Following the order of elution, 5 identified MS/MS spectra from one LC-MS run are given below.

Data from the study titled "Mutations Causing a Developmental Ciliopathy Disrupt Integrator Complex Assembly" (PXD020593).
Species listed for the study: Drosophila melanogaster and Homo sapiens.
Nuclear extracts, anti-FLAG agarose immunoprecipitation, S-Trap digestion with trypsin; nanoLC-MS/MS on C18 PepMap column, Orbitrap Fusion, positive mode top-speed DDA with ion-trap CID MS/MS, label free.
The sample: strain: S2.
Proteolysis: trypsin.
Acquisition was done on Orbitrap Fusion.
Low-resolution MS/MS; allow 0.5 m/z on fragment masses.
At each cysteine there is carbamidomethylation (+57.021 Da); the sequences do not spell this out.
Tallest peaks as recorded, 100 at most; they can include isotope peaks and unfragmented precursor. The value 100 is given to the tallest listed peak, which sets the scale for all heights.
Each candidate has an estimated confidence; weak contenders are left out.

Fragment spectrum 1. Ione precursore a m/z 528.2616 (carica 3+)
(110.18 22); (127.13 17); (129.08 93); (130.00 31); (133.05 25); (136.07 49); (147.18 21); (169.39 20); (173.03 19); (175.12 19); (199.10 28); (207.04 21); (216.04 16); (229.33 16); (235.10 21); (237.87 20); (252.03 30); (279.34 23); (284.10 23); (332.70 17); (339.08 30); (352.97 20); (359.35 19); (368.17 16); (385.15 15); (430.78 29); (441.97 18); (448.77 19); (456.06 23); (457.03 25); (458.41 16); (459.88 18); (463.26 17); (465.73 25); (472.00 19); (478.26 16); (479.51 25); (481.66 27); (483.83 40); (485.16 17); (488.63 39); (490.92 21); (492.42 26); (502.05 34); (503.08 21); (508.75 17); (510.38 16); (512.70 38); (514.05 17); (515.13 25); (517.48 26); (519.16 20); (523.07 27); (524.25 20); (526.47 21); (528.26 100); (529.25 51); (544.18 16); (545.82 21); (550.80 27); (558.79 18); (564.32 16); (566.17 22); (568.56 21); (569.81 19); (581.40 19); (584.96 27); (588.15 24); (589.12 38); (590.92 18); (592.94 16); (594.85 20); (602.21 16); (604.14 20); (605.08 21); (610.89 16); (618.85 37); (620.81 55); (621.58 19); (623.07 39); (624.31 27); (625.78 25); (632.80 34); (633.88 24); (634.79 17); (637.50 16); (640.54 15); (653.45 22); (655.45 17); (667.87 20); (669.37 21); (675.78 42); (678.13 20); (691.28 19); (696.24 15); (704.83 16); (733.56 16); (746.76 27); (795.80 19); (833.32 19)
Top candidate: TNQDYKESDKINK [0.95]
Marked peaks: 129.08 y1-H2O, 136.07 imm(Y), 147.18 y1, 216.04 b2, 352.97 y6++, 483.83 b8++, 502.05 y4, 620.81 y10++, 833.32 y7

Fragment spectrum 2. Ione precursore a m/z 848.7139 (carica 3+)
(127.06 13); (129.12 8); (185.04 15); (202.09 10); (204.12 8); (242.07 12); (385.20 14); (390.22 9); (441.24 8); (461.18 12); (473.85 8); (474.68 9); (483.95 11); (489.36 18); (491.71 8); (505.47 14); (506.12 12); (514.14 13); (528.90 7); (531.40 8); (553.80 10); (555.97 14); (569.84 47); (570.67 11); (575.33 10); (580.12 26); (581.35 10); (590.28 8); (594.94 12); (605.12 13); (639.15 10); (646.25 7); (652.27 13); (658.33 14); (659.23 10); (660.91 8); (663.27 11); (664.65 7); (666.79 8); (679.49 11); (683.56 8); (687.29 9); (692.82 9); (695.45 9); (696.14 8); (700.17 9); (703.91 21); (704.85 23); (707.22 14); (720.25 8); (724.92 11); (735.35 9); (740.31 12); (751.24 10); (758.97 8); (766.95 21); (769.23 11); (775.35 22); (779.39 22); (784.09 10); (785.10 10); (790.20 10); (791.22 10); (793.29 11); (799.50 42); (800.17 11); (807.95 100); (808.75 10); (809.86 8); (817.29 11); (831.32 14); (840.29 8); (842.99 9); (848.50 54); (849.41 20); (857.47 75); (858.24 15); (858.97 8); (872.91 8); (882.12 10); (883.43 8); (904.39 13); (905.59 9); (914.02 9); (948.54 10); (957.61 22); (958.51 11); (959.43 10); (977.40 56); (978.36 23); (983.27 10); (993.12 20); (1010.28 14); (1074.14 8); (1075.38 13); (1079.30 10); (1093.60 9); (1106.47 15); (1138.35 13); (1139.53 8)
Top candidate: (ac)-AHM(ox)SHM(ox)LQQPSGSTPSNVGSSSSR [0.90]
Marked peaks: 385.20 b6++, 569.84 b9++, 580.12 y6, 646.25 y14-H2O++, 769.23 b6, 775.35 b14-H2O++ or y8-H2O, 793.29 y8, 882.12 b7, 977.40 y10, 978.36 y10 isotope, 1010.28 b8, 1074.14 y21++, 1138.35 b9, 1139.53 b9 isotope

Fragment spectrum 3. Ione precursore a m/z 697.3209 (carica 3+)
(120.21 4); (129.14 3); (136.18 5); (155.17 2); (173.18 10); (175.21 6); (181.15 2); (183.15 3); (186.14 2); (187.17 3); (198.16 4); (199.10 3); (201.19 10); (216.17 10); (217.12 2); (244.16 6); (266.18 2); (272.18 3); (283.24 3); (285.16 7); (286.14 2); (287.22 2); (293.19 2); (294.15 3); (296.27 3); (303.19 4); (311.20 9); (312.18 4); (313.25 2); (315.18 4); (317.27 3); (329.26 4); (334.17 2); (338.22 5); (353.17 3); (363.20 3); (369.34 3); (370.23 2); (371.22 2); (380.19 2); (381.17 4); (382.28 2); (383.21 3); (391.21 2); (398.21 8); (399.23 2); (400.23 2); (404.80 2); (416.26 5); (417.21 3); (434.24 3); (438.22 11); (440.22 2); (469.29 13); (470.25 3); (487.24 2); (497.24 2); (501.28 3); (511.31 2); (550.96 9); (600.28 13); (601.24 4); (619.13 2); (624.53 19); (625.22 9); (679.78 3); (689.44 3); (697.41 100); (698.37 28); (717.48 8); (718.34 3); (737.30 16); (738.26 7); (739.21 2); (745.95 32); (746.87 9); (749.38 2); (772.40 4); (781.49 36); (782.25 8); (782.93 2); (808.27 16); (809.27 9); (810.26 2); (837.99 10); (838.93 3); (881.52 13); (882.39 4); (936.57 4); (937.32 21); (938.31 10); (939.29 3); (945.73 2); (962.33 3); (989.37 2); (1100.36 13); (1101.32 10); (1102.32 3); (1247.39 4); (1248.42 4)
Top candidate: LSQSLAGGEFYEAHMMYR [0.99]
Marked peaks: 120.21 imm(F), 136.18 imm(Y), 173.18 a2, 175.21 y1, 183.15 b2-H2O, 201.19 b2, 311.20 b3-H2O, 338.22 y2, 369.34 y5++, 398.21 b4-H2O, 404.80 y6++, 416.26 b4, 469.29 y3, 470.25 y3 isotope, 501.28 a5, 511.31 b5-H2O, 550.96 y8++, 600.28 y4 or b6, 624.53 y9++, 717.48 y11++, 737.30 y5, 738.26 y5 isotope, 745.95 y12++ or b14++, 772.40 y13-H2O++, 781.49 y13++, 808.27 y6, 809.27 y6 isotope, 837.99 y14++, 881.52 y15++, 936.57 y16-H2O++, 937.32 y7, 938.31 y7 isotope, 945.73 y16++, 1100.36 y8, 1101.32 y8 isotope, 1247.39 y9, 1248.42 y9 isotope

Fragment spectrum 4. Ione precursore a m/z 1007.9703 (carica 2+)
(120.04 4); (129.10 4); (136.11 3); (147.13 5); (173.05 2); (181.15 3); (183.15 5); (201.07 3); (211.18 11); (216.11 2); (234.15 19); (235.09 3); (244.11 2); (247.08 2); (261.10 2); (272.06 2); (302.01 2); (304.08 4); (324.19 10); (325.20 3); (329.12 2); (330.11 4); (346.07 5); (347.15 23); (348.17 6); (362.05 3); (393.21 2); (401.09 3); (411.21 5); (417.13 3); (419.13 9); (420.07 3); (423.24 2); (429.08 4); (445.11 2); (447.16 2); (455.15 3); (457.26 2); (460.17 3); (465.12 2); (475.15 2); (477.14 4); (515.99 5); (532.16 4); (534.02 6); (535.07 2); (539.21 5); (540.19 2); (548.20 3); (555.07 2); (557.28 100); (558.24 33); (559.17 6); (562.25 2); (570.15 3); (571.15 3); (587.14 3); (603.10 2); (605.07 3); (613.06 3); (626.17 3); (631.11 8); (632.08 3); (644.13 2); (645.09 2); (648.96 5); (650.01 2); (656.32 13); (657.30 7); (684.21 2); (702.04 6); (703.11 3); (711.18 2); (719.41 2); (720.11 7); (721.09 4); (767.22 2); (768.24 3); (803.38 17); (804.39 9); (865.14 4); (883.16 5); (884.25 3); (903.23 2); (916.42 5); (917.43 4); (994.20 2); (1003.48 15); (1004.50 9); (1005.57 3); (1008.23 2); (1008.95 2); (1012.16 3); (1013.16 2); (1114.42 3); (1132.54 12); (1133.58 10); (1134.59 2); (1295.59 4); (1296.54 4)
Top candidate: DGMDDDAYESIFVPIISK [0.99]
Marked peaks: 120.04 imm(F), 136.11 imm(Y), 147.13 y1, 173.05 b2, 216.11 y2-H2O, 234.15 y2, 304.08 b3, 329.12 y3-H2O, 330.11 y3-NH3, 347.15 y3, 401.09 b4-H2O, 419.13 b4, 420.07 b4 isotope, 460.17 y4, 515.99 b5-H2O, 534.02 b5, 535.07 b5 isotope, 539.21 y5-H2O, 557.28 y5, 558.24 y5 isotope, 631.11 b6-H2O, 656.32 y6, 657.30 y6 isotope, 702.04 b7-H2O, 720.11 b7, 721.09 b7 isotope, 803.38 y7, 804.39 y7 isotope, 865.14 b8-H2O, 883.16 b8, 884.25 b8 isotope, 916.42 y8, 994.20 b9-H2O, 1003.48 y9, 1004.50 y9 isotope, 1012.16 b9, 1013.16 b9 isotope, 1132.54 y10, 1133.58 y10 isotope, 1295.59 y11, 1296.54 y11 isotope

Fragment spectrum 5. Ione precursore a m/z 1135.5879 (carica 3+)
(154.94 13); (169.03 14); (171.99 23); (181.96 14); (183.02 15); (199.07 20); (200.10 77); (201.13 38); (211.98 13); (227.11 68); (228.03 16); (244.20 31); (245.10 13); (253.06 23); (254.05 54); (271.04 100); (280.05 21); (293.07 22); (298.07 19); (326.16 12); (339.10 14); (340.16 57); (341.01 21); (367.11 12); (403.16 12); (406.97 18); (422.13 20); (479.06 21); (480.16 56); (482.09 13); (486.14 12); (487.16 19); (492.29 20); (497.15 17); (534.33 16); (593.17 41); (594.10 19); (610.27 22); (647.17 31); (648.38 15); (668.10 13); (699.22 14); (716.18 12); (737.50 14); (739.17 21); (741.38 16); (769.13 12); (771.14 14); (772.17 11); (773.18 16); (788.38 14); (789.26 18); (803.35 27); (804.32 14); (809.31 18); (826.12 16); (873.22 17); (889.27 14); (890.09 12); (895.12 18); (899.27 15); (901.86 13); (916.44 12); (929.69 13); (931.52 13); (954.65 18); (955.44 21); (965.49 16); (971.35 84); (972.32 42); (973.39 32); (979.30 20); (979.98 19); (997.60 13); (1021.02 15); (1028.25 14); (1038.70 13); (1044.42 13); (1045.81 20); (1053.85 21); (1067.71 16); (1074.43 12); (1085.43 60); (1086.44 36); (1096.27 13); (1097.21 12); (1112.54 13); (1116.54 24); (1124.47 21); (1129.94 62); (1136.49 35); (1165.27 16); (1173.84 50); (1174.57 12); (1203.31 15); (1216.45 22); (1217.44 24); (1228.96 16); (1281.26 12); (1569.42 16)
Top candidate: QAAPELFSSQPDLLHQLVTIMNPNILMNNR [0.99]
Marked peaks: 171.99 a2, 181.96 b2-H2O, 200.10 b2, 253.06 b3-H2O, 254.05 b3-NH3, 271.04 b3, 403.16 y3, 486.14 y8++, 497.15 b5, 593.17 b6-NH3, 594.10 b6-NH3 isotope, 610.27 b6, 647.17 y5, 954.65 y16++, 971.35 y8, 972.32 y8 isotope, 1038.70 b19++, 1067.71 y18++, 1085.43 y9, 1086.44 y9 isotope, 1173.84 y20++, 1216.45 y10, 1217.44 b22++, 1281.26 y22++